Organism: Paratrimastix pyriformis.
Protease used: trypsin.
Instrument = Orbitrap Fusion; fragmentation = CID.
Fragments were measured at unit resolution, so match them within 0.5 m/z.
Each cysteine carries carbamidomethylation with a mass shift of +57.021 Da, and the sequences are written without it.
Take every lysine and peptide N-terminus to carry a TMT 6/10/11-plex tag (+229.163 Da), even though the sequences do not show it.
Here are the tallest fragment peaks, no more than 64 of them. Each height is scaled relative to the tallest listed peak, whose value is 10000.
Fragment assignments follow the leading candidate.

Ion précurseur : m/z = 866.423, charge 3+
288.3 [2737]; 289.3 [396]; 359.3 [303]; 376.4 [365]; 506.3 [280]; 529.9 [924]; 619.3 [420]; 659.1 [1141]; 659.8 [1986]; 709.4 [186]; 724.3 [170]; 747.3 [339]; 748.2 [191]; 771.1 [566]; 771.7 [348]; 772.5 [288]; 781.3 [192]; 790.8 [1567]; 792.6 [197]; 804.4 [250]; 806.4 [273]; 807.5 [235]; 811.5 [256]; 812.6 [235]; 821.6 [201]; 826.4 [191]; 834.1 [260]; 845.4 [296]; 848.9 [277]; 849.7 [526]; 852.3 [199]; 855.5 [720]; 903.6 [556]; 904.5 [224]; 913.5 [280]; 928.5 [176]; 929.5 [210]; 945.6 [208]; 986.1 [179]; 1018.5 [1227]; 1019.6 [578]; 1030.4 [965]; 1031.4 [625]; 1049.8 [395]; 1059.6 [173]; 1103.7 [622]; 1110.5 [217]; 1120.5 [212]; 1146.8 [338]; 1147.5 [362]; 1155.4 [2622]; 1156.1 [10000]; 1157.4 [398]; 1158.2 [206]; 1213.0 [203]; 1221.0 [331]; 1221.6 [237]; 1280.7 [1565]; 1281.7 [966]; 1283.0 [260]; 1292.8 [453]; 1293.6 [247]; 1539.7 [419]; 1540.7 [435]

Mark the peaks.
288.3 is y2 +LR, 945.6 is y7, 529.9 is y8^2 +I, 659.8 is y11^2 +GSD, 790.8 is y13^2 +FD, 359.3 is b1 +E, 506.3 is b2 +F, 619.3 is b3 +I, 804.4 is b5 +QG, 903.6 is b6 +V, 1018.5 is b7 +D, 1280.7 is b9 +FD, 1539.7 is b12 +GSD, 1049.8 is b16^2, 1155.4 is b18^2 or y9-18, 904.5 is b6+i, 1019.6 is b7+i, 1281.7 is b9+i, 1540.7 is b12+i

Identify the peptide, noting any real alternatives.
EFIQGVDFDGSDICERPDLR
Estimated confidence: secure

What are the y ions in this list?
y2, y7, y8, y11 and y13.

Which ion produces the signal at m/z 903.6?
Ion: b6. m/z: 903.6. Corresponds to the first 6 residues (EFIQGV), charge 1+.

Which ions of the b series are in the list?
b1, b2, b3, b5, b6, b7, b9, b12 and b16.

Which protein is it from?
Alpha-galactosidase (PAPYR_53, A0ABQ8V192), residues 11 to 30.